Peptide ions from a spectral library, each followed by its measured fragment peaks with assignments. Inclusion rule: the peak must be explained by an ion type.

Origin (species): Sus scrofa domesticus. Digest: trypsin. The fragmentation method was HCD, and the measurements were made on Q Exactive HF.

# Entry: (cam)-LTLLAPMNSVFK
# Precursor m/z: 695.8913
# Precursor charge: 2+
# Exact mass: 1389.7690
[120.0810, 6] (immonium F)
[129.1024, 4] (y1-H2O+)
[130.0865, 2] (y1-NH3+)
[143.1182, 100] (a1+)
[147.1128, 3] (y1+)
[187.1444, 4] (int(TL-CO))
[199.1807, 3] (int(LL-CO))
[201.1057, 2] (int(PM-CO))
[202.0829, 2] (int(NS))
[215.1392, 4] (int(TL))
[227.1758, 3] (int(LL))
[229.1010, 3] (int(PM))
[244.1657, 15] (a2+)
[254.1501, 64] (b2-H2O+)
[272.1607, 22] (b2+)
[294.1829, 6] (y2+)
[301.1513, 2] (int(NSV))
[343.1436, 14] (int(PMN))
[367.2344, 45] (b3-H2O+)
[385.2444, 11] (b3+)
[393.2506, 3] (y3+)
[411.7120, 3] (y7++)
[414.1813, 2] (int(APMN))
[430.1757, 7] (int(PMNS))
[480.2802, 5] (y4+)
[498.3277, 6] (b4+)
[529.2470, 4] (int(PMNSV))
[594.3226, 5] (y5+)
[676.3114, 2] (int(PMNSVF))
[725.3660, 2] (y6+)
[805.3892, 3] (y7-NH3+)
[822.4185, 46] (y7+)
[893.4559, 26] (y8+)
[1006.5404, 17] (y9+)
[1119.6248, 14] (y10+)
[1220.6698, 7] (y11+)
$$$$
Match probability: 85%

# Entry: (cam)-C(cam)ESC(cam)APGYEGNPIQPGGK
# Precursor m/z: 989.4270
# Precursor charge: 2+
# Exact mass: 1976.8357
[155.0816, 2] (int(PG))
[190.0647, 18] (a1+)
[204.1347, 6] (y2+)
[212.1030, 3] (int(NP))
[261.1559, 9] (y3+)
[319.1074, 21] (a2+)
[339.2032, 8] (int(PIQ))
[340.1990, 5] (y4-H2O+)
[347.1021, 40] (b2+)
[358.2086, 100] (y4+)
[416.1242, 6] (b3-H2O+)
[434.1341, 21] (b3+)
[447.1884, 7] (int(PGYE))
[469.2407, 14] (y5-NH3+)
[486.2675, 8] (y5+)
[566.1707, 4] (a4+)
[576.1532, 15] (b4-H2O+)
[594.1646, 11] (b4+)
[618.2519, 21] (int(PGYEGN))
[657.3311, 4] (y13++)
[665.2029, 11] (b5+)
[696.4034, 28] (y7+)
[867.4677, 10] (y9+)
[996.5106, 6] (y10+)
[1216.5919, 4] (y12+)
[1296.6259, 5] (y13-NH3+)
[1313.6493, 54] (y13+)
[1384.6857, 5] (y14+)
[1631.7480, 5] (y16+)
$$$$
Match probability: 90%